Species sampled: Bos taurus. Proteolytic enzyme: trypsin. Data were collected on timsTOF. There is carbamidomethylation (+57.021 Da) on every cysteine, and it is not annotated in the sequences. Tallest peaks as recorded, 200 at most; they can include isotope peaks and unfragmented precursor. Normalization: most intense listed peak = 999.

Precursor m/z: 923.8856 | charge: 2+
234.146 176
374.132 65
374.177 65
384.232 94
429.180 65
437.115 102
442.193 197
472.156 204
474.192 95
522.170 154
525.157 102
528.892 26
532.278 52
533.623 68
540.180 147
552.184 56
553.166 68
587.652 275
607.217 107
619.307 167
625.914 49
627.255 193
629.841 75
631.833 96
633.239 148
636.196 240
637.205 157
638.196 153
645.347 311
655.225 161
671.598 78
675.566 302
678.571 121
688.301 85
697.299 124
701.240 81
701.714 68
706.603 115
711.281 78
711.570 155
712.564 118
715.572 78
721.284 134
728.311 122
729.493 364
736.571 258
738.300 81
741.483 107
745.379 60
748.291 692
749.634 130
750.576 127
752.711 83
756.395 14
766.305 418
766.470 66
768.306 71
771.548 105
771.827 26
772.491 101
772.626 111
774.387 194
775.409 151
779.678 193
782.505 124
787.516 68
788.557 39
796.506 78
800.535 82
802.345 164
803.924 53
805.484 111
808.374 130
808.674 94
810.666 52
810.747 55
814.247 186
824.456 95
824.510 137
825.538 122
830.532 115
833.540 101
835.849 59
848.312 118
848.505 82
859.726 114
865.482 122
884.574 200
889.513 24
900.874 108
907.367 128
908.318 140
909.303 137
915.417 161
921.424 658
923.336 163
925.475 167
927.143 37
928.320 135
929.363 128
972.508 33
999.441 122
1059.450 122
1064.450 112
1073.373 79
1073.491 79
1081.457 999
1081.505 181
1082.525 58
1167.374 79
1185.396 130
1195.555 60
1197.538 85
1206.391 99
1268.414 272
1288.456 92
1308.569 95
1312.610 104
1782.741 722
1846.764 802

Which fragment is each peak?
234.146	y2
374.132	b3-18
437.115	int CM(ox)E
442.193	int EPNT
636.196	b5-17
637.205	b5-17+i
645.347	y6
728.311	y12^2
748.291	b6-18
756.395	y7-18
766.305	b6
774.387	y7
908.318	b7-18
909.303	b7-17
921.424	y8
1064.450	y9-17
1073.373	b8
1081.457	y9
1185.396	b9-17
1308.569	y11

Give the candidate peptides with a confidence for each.
EDFM(ox)NICM(ox)EPNTVSK
Estimated confidence: secure

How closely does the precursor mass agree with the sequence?
Calculation gives m/z 923.8864, hence an error of -0.9 ppm.